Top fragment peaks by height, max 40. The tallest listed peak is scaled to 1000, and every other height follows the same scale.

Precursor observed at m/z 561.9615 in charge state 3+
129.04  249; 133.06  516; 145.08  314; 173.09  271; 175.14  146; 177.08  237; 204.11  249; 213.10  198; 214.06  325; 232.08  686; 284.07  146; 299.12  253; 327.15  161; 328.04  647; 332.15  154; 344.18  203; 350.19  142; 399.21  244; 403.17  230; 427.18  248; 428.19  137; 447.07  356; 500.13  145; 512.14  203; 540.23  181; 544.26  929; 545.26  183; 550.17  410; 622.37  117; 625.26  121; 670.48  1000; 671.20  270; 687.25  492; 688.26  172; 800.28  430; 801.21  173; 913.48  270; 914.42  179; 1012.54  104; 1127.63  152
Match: SSHNMQIQREKLGR
Posterior probability: 99%
Explained intensity: 32% | Cleavages seen: 5 of 13 | Protein match: Uncharacterized protein C11orf96 homolog (c4h11orf96.S, A0A1L8GE83) | Neutral mass: 1682.863 Da
Annotated peaks: {"y2": 232.08, "y3++": 173.09, "y8++": 500.13, "y9": 1127.63, "y11++": 687.25, "b11++": 670.48, "y3-H2O": 327.15, "b5-NH3": 540.23, "a3": 284.07, "y1 or b2": 175.14, "y2-H2O or b4++": 214.06}

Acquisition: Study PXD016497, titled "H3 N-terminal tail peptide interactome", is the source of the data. Taxonomy: Xenopus laevis. Sample details: material: egg extract; extract: biotinylated H3.3 N-terminal tail peptide pull-down, streptavidin beads. Proteins were subjected to digestion with trypsin. Acquisition: HCD on Orbitrap Fusion. Expect fragment mass errors of up to 0.5 m/z.